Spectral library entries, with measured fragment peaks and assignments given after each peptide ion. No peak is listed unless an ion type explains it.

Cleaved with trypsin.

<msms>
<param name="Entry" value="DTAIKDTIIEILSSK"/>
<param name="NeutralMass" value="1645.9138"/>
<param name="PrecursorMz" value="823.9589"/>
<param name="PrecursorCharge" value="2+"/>
<mz_array>84.081 86.093 147.110 234.143 288.111 321.173 434.256 547.332 623.869 644.314 676.382 728.352 771.454 789.451 858.466 1100.569 1101.572 1118.622 1246.731 1359.806 1646.900</mz_array>
<intensity_array>223 420 160 169 318 382 318 255 168 159 191 192 136 145 159 128 191 382 481 96 1000</intensity_array>
<label>"immonium K-NH3" "immonium L/I" "y1" "y2" "b3" "y3" "y4" "y5" "y11(2+)" "b6" "y6" "b7-NH3" "y7-H2O" "y7" "b8" "b10" "y10-NH3" "y10" "y11" "y12" "p"</label>
</msms>
ID confidence: high

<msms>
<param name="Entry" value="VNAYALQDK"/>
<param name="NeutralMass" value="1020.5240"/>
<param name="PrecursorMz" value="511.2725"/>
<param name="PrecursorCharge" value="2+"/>
<mz_array>214.120 262.145 285.161 349.152 373.177 390.199 428.215 503.279 574.327 737.397 791.402 808.431 922.470</mz_array>
<intensity_array>592 994 264 527 1000 467 263 737 1000 658 132 935 263</intensity_array>
<label>"b2" "y2" "b3" "int. NAY" "y3-NH3" "y3" "int. ALQD" "y4" "y5" "y6" "y7-NH3" "y7" "y8"</label>
</msms>
ID confidence: high